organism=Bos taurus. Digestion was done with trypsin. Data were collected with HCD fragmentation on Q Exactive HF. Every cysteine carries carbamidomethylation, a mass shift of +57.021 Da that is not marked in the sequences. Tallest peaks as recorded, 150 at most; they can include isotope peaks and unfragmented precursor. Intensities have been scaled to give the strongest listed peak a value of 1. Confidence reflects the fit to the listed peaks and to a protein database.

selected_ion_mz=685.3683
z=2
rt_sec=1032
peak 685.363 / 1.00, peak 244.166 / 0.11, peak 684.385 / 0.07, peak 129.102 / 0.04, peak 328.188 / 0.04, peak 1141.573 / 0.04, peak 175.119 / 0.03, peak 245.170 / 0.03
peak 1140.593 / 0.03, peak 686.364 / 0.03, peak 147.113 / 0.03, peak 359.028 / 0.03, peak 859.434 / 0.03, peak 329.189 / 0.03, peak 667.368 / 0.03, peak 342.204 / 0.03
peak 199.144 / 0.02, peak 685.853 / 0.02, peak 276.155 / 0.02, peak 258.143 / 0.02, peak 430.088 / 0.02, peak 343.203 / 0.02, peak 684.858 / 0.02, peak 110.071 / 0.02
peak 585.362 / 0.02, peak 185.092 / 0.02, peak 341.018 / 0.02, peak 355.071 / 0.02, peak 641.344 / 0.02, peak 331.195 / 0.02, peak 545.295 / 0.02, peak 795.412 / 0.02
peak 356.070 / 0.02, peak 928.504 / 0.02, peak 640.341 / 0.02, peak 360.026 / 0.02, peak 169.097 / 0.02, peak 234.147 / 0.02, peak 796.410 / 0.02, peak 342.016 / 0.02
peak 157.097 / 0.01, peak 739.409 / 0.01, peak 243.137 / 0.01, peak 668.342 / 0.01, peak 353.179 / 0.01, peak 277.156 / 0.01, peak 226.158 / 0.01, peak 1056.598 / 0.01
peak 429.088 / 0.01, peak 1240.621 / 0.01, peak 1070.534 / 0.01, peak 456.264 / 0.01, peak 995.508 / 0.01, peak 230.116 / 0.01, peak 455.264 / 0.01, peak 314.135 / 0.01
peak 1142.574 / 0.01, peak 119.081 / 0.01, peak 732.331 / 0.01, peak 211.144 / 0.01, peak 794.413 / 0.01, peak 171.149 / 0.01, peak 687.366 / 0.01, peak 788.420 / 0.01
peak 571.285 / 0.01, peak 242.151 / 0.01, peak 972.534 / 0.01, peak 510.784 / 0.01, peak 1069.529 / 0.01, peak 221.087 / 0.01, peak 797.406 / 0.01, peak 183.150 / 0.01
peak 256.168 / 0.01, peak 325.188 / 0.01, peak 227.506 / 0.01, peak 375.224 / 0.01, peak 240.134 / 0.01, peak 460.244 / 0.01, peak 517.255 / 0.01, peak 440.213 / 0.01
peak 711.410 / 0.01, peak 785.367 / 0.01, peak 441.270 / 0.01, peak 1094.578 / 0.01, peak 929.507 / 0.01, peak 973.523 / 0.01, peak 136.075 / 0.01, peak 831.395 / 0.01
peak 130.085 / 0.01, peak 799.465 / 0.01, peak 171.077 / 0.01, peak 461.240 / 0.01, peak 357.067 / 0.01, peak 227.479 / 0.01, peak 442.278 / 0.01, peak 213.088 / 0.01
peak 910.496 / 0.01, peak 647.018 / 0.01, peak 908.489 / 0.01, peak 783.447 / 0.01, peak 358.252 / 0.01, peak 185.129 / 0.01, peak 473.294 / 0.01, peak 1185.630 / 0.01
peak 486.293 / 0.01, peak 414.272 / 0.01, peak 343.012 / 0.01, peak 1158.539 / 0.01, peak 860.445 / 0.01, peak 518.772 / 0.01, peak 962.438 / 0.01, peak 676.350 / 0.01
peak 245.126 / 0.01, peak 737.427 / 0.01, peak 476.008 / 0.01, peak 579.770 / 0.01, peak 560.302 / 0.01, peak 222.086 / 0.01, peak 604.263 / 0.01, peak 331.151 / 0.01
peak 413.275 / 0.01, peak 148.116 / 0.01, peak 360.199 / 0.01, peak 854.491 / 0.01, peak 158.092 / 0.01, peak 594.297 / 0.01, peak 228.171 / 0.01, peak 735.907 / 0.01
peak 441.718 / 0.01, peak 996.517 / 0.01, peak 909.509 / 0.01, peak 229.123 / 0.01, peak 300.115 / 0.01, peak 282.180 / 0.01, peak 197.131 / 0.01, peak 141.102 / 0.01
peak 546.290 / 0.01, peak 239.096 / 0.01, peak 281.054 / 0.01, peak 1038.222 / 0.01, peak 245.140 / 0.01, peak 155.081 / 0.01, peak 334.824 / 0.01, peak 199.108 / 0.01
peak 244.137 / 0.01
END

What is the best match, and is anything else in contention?
SPEKEDVPLVEK (prob. 99%)

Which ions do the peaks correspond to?
129.102 [y1-H2O] | 130.085 [y1-NH3] | 147.113 [y1] | 148.116 [y1+i] | 157.097 [a2] | 185.092 [b2] | 258.143 [y2-H2O] | 276.155 [y2] | 314.135 [b3] | 375.224 [y3] | 441.718 [b8(2+)] | 585.362 [y5] | 676.350 [precursor-H2O(2+)] | 685.363 [precursor(2+)] | 785.367 [b7] | 799.465 [y7] | 910.496 [y8-H2O] | 928.504 [y8] | 929.507 [y8+i] | 995.508 [b9] | 996.517 [b9+i] | 1056.598 [y9] | 1094.578 [b10] | 1185.630 [y10]

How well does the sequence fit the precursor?
The mass error is +6.1 ppm, as the calculated m/z is 685.3641.

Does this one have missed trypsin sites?
1 in total, after K4.

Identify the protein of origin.
AP-3 complex subunit delta-1 (AP3D1, Q865S1), residues 829 to 840; the same sequence is also encoded elsewhere (other genes: 5).

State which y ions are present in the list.
y1, y2, y3, y5, y7, y8, y9 and y10.